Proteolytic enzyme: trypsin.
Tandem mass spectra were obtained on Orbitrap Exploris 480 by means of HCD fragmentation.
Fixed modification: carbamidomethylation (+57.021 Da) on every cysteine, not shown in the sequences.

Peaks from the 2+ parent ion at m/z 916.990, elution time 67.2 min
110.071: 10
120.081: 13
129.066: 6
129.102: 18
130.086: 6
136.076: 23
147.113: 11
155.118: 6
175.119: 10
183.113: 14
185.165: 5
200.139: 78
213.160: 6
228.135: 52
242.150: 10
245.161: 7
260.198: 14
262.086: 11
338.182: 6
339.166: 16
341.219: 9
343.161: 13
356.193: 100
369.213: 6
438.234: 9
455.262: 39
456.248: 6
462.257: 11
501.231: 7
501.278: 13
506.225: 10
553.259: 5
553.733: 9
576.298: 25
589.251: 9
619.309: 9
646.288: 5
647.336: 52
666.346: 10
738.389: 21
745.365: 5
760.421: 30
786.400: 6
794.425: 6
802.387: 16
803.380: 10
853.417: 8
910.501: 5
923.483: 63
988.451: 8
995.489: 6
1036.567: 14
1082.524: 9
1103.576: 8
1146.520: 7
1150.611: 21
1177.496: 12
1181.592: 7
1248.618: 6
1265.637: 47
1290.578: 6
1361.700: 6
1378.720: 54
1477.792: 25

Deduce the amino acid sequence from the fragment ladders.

With m/z 916.990 and charge 2+, the precursor has a neutral mass of 1831.965 Da.

From a start of water plus a proton (19.018), the y ions read from the C-terminal end:
y1 147.113: +128.095 = K
y2 260.198: +113.085 = L/I
y4 462.257: +202.059 = possibly A + M, or D + S (order not shown)
y5 576.298: +114.041 = N
y6 647.336: +71.038 = A
y7 760.421: +113.085 = L/I
y8 923.483: +163.062 = Y
y9 1036.567: +113.084 = L/I
y10 1150.611: +114.044 = N
y11 1265.637: +115.026 = D
y12 1378.720: +113.083 = L/I
y13 1477.792: +99.072 = V
From the final y ion to the whole peptide (MH+): 355.18 = a gap (residues unknown)

b ions read from the N-terminal end; the starting point is a proton (1.007):
b2 228.135: +227.128 = possibly A + R, or L/I + N, or Q + V (order not shown)
b3 356.193: +128.058 = Q
b4 455.262: +99.069 = V
b ion 910.501: +455.239 = a gap (residues unknown)

These singly charged ions give only part of the sequence: [227.128]QVLDNLYLAN[202.059]LK. Read L as L or I.

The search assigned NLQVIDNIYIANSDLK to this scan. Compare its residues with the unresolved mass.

NL weighs 227.127, for the gap of 227.128.
SD weighs 202.059, for the gap of 202.059.
Its calculated mass is 1831.968 Da, and the precursor gives 1831.965.

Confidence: 0.99
Peak annotations:
y1-H2O: 129.10
y1-NH3: 130.09
Imm-Y: 136.08
y1: 147.11
int. VI-CO: 185.17
a2: 200.14
int. VI: 213.16
b2: 228.14
int. LQ: 242.15
y2: 260.20
b3-H2O: 338.18
b3-NH3: 339.17
int. LQV: 341.22
int. IDN: 343.16
b3: 356.19
b4-NH3: 438.23
b4: 455.26
int. QVID: 456.25
y4: 462.26
int. DNIY: 506.23
y5: 576.30
y6: 647.34
b6-NH3: 666.35
y7: 760.42
y14-H2O^2: 794.43
b8: 910.50
y8: 923.48
y9: 1036.57
y10: 1150.61
y11-NH3: 1248.62
y11: 1265.64
y12-NH3: 1361.70
y12: 1378.72
y13: 1477.79